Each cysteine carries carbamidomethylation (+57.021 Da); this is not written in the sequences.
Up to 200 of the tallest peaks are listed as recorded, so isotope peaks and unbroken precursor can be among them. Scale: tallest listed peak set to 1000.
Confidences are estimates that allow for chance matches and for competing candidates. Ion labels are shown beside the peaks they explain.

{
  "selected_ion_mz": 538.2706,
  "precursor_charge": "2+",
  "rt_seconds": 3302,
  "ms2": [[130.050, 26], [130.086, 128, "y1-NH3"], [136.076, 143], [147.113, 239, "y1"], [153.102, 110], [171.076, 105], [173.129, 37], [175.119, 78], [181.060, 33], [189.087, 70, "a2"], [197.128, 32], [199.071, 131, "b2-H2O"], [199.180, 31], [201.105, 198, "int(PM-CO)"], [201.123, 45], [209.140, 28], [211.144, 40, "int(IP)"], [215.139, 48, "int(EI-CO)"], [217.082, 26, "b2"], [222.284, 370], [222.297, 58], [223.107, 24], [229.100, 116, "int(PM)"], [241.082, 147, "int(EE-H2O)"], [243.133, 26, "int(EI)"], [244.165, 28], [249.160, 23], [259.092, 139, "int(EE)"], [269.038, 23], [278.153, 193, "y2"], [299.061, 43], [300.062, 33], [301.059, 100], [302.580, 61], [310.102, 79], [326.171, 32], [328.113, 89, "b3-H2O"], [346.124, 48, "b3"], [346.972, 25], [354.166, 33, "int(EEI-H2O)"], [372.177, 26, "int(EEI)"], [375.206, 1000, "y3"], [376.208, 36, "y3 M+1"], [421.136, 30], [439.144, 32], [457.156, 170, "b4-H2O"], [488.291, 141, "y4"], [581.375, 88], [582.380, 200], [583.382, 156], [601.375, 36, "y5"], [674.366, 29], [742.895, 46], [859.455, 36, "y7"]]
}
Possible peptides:
1. ESEEIIPMK (secure, 99%)
Formula: C46H78N10O17S
Monoisotopic mass: 1074.5267 Da
Error: -0.1 ppm
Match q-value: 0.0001
Neutral mass: 1074.527 Da
Stretches of unproven order: E1-S2

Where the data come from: The sample was taken from Cajanus cajan. Sample details: material: leaf. Peptides were generated by digestion with trypsin. The experiment used Q Exactive HF as its mass spectrometer.